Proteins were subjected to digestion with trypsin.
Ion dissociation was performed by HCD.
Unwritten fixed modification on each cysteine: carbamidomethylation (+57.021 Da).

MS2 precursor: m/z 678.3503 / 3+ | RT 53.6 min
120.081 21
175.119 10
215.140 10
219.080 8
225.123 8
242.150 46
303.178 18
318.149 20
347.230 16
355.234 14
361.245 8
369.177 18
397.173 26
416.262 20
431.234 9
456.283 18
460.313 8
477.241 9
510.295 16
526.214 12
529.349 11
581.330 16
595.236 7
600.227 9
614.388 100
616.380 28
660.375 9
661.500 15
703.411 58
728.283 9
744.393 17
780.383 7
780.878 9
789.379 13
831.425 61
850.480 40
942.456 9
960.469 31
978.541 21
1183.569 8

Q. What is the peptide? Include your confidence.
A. LQITPDSNGEQFSSLIQR [99%]

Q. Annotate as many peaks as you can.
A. 175.119 y1 | 303.178 y2 | 416.262 y3 | 529.349 y4 | 616.380 y5 | 703.411 y6 | 850.480 y7 | 978.541 y8 | 789.379 y14²⁺ | 960.469 y17²⁺ | 242.150 b2 | 355.234 b3 | 456.283 b4 | 1183.569 b11 | 780.383 y14-H2O²⁺ | 225.123 b2-NH3 | 215.140 internal IT | 600.227 internal PDSNGE | 120.081 immonium F | 780.878 y14-H2O²⁺ isotope

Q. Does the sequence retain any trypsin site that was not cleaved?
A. None were missed.

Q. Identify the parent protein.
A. E3 ubiquitin-protein ligase NEDD4-like (NEDD4L, Q96PU5), residues 315 to 332.